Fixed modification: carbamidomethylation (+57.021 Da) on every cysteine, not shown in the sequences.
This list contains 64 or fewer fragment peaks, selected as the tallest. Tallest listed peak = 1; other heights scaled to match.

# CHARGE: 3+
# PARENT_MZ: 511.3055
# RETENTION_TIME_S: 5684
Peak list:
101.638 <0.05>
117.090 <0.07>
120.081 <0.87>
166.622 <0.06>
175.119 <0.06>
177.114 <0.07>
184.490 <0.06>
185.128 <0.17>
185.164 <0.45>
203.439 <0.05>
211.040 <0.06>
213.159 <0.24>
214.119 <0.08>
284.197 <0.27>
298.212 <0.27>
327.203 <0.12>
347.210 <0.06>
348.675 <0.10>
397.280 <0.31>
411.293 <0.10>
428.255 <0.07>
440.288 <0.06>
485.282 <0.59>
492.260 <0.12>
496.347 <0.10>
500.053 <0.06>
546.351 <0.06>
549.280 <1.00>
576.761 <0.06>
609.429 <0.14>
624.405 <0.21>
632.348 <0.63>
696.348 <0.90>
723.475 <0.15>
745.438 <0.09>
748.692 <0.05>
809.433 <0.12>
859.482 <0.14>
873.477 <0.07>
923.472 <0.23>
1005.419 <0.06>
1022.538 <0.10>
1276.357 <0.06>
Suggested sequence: VLAILVNIFGGIM[+15.9949]R
Assignment confidence: 99%
Could also be: none
Calculated mass: 1530.8956 Da
Precursor mass error: -0.6 ppm
Intensity explained: 85%
Bonds covered: 10 of 13
Protein: Succinate--CoA ligase [ADP-forming] subunit beta, mitochondrial (SUCLA2, Q9P2R7)
Protein's organism: Homo sapiens
Neutral mass: 1530.895 Da
Residues the ladder does not order: V1-L2, G11-M13
Ions assigned: 549.280 [y5] | 696.348 [y6] | 120.081 [imm. F] | 632.348 [y6-CH4SO] | 485.282 [y5-CH4SO] | 185.164 [a2] | 397.280 [b4] | 284.197 [b3] | 298.212 [internal LAI] | 213.159 [b2] | 923.472 [y8] | 185.128 [internal LA] | 723.475 [b7] | 859.482 [y8-CH4SO] | 609.429 [b6] | 327.203 [internal LVN] | 492.260 [y4] | 809.433 [y7] | 348.675 [y6++] | 1022.538 [y9] | 411.293 [internal LAIL] | 745.438 [y7-CH4SO] | 214.119 [internal VN] | 175.119 [y1] | 440.288 [internal ILVN]

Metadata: This sample is of Homo sapiens origin. Digest: trypsin. The spectra were recorded with HCD fragmentation.